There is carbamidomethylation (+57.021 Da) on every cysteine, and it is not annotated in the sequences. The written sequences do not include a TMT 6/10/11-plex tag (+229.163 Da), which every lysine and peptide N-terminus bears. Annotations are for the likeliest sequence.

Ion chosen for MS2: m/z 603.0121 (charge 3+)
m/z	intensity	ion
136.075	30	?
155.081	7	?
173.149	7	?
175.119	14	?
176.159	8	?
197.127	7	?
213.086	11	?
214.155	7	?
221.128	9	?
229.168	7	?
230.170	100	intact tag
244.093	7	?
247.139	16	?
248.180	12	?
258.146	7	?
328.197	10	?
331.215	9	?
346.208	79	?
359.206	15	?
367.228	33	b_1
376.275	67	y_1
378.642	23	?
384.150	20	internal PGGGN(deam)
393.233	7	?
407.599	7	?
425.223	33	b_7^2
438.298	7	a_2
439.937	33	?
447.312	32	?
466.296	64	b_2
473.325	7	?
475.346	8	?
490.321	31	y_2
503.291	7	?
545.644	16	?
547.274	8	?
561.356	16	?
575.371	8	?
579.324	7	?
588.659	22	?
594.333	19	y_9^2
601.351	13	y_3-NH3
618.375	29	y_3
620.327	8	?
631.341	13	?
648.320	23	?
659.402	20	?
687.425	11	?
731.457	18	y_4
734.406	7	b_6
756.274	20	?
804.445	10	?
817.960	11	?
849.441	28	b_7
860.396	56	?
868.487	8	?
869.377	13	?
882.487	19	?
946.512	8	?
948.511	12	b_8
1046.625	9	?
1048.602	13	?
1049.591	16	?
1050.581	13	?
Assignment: HVPGGGN(deam)VQIQNK
Confidence: very high
Next best: none in contention
Mods: deamidation on N7
Calculated monoisotopic mass: 1806.0154 Da
Mass error: -0.5 ppm
Bonds covered: 10 of 12
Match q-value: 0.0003
From protein: Microtubule-associated protein 4 (MAP4, P27816)
Residues: 1016-1028
Taxon: Homo sapiens

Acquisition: The sample under study is from Homo sapiens. Sample conditions: strain: SaOS-2; material: osteosarcoma cells; tmt mix: MST4 overexpression and empty vector control, three replicates each. The protease used was trypsin. Instrument used: Orbitrap Fusion. Fragmentation used: HCD.